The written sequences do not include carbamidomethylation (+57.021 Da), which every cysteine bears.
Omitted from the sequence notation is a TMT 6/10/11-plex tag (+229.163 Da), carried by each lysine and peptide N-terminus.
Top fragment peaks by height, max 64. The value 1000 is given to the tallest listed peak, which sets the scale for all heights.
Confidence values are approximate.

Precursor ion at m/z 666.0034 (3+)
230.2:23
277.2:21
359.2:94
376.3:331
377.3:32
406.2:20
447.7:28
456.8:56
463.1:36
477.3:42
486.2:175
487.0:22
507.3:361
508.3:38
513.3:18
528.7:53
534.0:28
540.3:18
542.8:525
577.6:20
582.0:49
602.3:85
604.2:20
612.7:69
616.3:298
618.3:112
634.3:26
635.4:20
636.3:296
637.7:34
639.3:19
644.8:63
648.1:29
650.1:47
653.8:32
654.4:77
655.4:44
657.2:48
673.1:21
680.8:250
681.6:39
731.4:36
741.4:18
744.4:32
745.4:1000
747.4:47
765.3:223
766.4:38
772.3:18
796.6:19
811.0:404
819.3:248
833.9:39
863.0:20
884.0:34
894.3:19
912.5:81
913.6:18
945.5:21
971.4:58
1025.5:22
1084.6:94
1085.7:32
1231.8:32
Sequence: HMQDTELFEEMK (0.99)
Mods: only the fixed ones
Precursor error: +1.8 ppm
Cleavages seen: 7 of 11
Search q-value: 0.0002
Taxon: Paratrimastix pyriformis
Precursor neutral mass: 1994.988 Da
Fragment assignments: 745.4 is b10^2, 542.8 is b7^2, 811.0 is b11^2, 507.3 is y2, 376.3 is y1, 616.3 is b8^2, 636.3 is y3, 680.8 is b9^2, 765.3 is y4, 486.2 is b6^2, 618.3 is y3-18, 1084.6 is b7, 359.2 is y1-17, 912.5 is y5, 971.4 is b6, 456.8 is y5^2, 747.4 is y4-18, 508.3 is y2+i, 766.4 is y4+i, 377.3 is y1+i, 1085.7 is b7+i, 1025.5 is y6, 913.6 is y5+i, 741.4 is b4

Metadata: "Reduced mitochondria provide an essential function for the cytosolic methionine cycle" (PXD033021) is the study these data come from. Organism: Paratrimastix pyriformis. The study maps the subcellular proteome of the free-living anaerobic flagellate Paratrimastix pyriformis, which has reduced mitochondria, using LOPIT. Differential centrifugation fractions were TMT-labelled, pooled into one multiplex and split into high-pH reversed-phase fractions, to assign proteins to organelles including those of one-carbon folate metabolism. The sample: material: cells; tmt channels: differential centrifugation subcellular fractions (LOPIT). The sample was digested using trypsin. Acquisition details: instrument Orbitrap Fusion, fragmentation CID. Expect fragment mass errors of up to 0.5 m/z.